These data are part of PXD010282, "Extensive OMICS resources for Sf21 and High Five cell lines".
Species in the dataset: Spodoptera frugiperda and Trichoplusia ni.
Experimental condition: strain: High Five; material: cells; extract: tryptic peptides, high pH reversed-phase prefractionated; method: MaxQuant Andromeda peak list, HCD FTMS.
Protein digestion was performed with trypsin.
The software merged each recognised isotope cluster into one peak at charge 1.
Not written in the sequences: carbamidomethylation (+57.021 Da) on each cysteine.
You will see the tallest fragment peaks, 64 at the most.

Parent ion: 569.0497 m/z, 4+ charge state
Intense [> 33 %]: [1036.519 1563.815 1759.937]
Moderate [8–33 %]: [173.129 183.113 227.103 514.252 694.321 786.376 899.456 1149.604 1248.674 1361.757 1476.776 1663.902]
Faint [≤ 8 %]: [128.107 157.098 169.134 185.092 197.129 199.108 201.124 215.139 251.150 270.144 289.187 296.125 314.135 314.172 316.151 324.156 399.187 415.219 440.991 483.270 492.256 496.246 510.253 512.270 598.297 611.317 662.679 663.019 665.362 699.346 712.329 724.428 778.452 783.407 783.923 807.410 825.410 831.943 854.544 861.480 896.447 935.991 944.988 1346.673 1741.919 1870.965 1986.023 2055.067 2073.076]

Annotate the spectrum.
157.10 int. SP-CO | 169.13 int. PV-CO | 173.13 a2 | 183.11 b2-H2O | 185.09 int. SP | 197.13 int. PV | 199.11 int. PE-CO | 201.12 b2 | 227.10 int. PE | 251.15 int. LH | 270.14 b3-H2O | 289.19 y3 | 296.13 int. SPE-H2O | 314.14 int. SPE | 316.15 int. SDL | 324.16 int. PEP | 399.19 int. PVSD | 415.22 int. VSDL | 483.27 y5 | 496.25 b5-H2O | 510.25 y10-NH3^2 | 512.27 int. PVSDL | 514.25 b5 | 598.30 y6 | 662.68 y19^3 | 663.02 y19^3 13C | 699.35 y7 | 786.38 y8 | 831.94 y16^2 | 899.46 y9 | 935.99 y18-H2O^2 | 944.99 y18^2 | 1036.52 y10 | 1149.60 y11 | 1248.67 y12 | 1361.76 y13 | 1476.78 y14 | 1563.82 y15 | 1741.92 y17-H2O | 1759.94 y17 | 1870.97 y18-H2O | 1986.02 y19 | 2055.07 y20-H2O | 2073.08 y20

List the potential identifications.
VTSPEPVSDLVLHISTDGHAAK, firm, 99%

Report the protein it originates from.
Nodal modulator 3 (LOC113501382, A0A7E5WC73, Trichoplusia ni), residues 655 to 676.

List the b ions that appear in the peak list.
b2 and b5.